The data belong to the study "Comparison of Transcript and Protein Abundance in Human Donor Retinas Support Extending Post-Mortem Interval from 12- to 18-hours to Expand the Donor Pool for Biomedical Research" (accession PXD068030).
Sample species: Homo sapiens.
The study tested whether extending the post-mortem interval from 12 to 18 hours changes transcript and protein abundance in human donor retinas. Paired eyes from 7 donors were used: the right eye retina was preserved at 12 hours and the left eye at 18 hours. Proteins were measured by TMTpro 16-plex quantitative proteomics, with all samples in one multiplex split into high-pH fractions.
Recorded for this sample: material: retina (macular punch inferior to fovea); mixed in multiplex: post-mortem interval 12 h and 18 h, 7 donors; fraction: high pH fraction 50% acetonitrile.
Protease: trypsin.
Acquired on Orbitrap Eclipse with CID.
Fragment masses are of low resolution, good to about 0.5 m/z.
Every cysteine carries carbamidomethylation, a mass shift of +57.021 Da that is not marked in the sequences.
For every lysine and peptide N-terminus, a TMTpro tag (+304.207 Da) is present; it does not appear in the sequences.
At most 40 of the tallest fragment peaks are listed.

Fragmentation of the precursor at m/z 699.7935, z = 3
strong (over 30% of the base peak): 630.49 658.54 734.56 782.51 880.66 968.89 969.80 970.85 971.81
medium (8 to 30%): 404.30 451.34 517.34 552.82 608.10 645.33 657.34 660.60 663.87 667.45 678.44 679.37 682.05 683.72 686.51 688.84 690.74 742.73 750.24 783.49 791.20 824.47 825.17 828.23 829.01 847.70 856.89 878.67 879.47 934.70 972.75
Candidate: VLLPGVKPAYK
P(correct): 99%
Mods: only the fixed ones
Error: +2.1 ppm
Share of listed intensity explained: 44%
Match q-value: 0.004
From protein: Unconventional myosin-VIIa (MYO7A, Q13402)
Position in protein: 687-697
Stretches of unproven order: P4-G5, P8-A9
Fragment annotation:
- b1, 404.30
- y1, 451.34
- b2, 517.34
- y5++, 608.10
- b3, 630.49
- y6++, 657.34
- b7++, 658.54
- y3-H2O, 667.45
- y8++, 734.56
- b9++, 742.73
- y4, 782.51
- y4 iso1, 783.49
- y9++, 791.20
- b10++, 824.47
- y10++, 847.70